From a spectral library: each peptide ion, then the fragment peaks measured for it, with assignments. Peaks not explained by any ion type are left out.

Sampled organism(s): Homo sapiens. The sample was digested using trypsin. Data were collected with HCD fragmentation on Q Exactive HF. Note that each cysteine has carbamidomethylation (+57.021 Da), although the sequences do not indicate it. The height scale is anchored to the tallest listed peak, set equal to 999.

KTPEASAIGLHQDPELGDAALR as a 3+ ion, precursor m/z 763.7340
```text
	175.119 | 206 y1
	185.129 | 107 internal AI
	199.108 | 143 internal TP
	212.140 | 148 b2-H2O
	227.103 | 239 internal PE
	230.150 | 203 b2
	298.140 | 186 internal PEA
	430.277 | 247 y4
	456.209 | 111 internal PEASA
	602.326 | 133 y6
	661.327 | 144 y12 2+
	687.351 | 245 y20 3+
	715.411 | 122 y7
	746.387 | 103 y14 2+
	757.728 | 97 precursor-H2O 3+
	881.958 | 199 y17 2+
	917.477 | 278 y18 2+
	941.505 | 999 y9
	981.999 | 137 y19 2+
	1030.524 | 793 y20 2+
	1056.531 | 244 y10
	1184.589 | 207 y11
	1321.650 | 125 y12
	1491.756 | 137 y14
```
Estimated confidence: 99%

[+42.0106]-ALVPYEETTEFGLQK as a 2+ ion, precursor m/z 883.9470
```text
	120.081 | 358 immonium F
	129.102 | 256 y1-H2O
	130.086 | 165 y1-NH3
	136.076 | 220 immonium Y
	147.113 | 274 y1
	227.139 | 999 b2
	298.212 | 226 a3
	326.207 | 162 b3
	390.167 | 126 internal PYE
	445.277 | 128 y4
	519.208 | 161 internal PYEE
	592.343 | 196 y5
	721.344 | 113 y12 2+
	1052.526 | 146 y9
	1181.576 | 200 y10
	1344.628 | 135 y11
	1441.685 | 568 y12
```
Estimated confidence: 99%

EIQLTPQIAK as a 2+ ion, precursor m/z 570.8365
```text
	129.102 | 407 y1-H2O
	130.086 | 200 y1-NH3
	147.113 | 375 y1
	215.139 | 737 a2
	225.123 | 286 b2-H2O
	294.181 | 612 internal LTP-H2O
	312.192 | 999 internal LTP
	331.234 | 172 y3
	339.203 | 220 internal PQI
	353.182 | 526 b3-H2O
	410.240 | 149 internal PQIA
	440.766 | 265 y8-H2O 2+
	556.345 | 817 y5
	657.393 | 521 y6
	770.477 | 316 y7
	881.508 | 203 y8-NH3
	898.535 | 149 y8
```
Estimated confidence: 98%

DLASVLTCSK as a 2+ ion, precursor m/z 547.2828
```text
	129.102 | 298 y1-H2O
	201.123 | 999 a2
	229.118 | 599 b2
	300.156 | 119 b3
	369.177 | 128 b4-H2O
	394.176 | 159 y3
	495.223 | 266 y4
	608.307 | 314 y5
	707.376 | 144 y6
	794.407 | 349 y7
	865.445 | 259 y8
```
Estimated confidence: 99%

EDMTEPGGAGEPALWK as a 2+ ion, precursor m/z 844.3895
```text
	129.102 | 462 y1-H2O
	130.086 | 108 y1-NH3
	147.113 | 201 y1
	159.092 | 218 immonium W
	186.087 | 105 internal GGA
	245.077 | 327 b2
	333.193 | 159 y2
	459.155 | 176 b4-H2O
	469.202 | 149 internal PGGAGE
	541.784 | 161 y11 2+
	614.366 | 384 y5
	800.437 | 98 y7
	928.487 | 104 y9
	985.514 | 109 y10
	1082.564 | 999 y11
```
Estimated confidence: 99%